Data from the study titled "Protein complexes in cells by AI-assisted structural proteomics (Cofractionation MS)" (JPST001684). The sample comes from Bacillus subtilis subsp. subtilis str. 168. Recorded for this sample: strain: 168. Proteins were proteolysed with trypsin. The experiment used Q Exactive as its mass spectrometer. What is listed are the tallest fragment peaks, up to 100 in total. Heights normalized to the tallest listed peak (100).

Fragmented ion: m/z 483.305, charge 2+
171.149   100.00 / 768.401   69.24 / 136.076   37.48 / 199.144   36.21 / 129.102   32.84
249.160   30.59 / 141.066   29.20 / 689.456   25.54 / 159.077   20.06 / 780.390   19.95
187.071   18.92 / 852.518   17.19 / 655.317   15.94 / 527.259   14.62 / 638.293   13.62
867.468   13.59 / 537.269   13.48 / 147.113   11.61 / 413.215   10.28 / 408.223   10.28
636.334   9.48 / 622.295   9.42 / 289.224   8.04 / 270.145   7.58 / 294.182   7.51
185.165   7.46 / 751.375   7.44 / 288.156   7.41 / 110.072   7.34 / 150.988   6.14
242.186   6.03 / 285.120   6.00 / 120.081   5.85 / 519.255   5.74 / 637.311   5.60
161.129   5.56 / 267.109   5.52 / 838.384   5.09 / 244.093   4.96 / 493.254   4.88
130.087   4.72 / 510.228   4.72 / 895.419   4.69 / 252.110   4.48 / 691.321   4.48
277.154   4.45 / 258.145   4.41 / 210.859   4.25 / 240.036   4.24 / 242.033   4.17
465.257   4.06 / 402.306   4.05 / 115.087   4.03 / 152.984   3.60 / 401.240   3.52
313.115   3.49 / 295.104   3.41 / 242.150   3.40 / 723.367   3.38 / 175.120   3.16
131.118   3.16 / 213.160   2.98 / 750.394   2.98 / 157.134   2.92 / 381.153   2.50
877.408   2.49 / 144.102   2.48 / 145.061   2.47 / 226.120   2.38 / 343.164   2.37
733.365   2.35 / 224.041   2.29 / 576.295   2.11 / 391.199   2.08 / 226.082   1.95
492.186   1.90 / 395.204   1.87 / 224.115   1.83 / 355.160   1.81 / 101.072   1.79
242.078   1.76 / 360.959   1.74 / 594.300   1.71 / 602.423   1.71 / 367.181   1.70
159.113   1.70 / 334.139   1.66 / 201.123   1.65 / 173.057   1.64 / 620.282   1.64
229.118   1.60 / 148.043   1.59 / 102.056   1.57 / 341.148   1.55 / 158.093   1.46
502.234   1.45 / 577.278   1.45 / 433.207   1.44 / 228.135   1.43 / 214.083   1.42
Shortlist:
- IYSTVLK[Methyl]K	75%
Measured neutral mass: 964.595 Da
Fragment ions: 129.10 y1-H2O, 130.09 y1-NH3, 136.08 imm(Y), 147.11 y1, 249.16 a2, 277.15 b2, 289.22 y2, 402.31 y3, 602.42 y5, 689.46 y6, 852.52 y7